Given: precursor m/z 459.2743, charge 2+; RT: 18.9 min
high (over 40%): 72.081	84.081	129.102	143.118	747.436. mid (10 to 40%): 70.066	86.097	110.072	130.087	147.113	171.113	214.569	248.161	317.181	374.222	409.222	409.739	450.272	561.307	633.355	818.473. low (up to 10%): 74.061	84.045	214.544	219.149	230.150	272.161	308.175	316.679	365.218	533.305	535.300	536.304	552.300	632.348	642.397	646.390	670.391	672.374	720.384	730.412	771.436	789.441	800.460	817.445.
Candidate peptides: {"VATLRETK": "firm"}
Modifications: none | Calculated monoisotopic mass: 916.5342 Da | Cleavages seen: 6 of 7 | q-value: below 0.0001 | Protein: Protein regulator of cytokinesis 1 (Prc1, Q99K43) | Order not shown by the fragments: R5-E6
Peak annotations: 72.081 is imm V; 74.061 is imm T; 84.045 is imm E-H2O; 84.081 is imm K-NH3; 86.097 is imm L/I; 129.102 is y1-H2O+; 130.087 is y1-NH3+; 143.118 is a2+; 147.113 is y1+; 171.113 is b2+; 230.150 is y2-H2O+; 248.161 is y2+; 272.161 is b3+; 365.218 is y6-H2O++; 374.222 is y6++; 409.739 is y7++; 450.272 is parent-H2O++; 533.305 is y4+; 642.397 is a6+; 646.390 is y5+; 670.391 is b6+; 730.412 is y6-NH3+; 747.436 is y6+; 771.436 is b7+; 800.460 is y7-H2O+; 818.473 is y7+

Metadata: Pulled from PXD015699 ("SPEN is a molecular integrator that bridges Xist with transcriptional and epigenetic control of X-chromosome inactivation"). This one is from Mus musculus. Sample conditions: material: nuclear extract; extract: GFP-trap immunoprecipitate. The digesting enzyme was trypsin. Mass spectrometer: Q Exactive HF-X. Fragmentation method: HCD.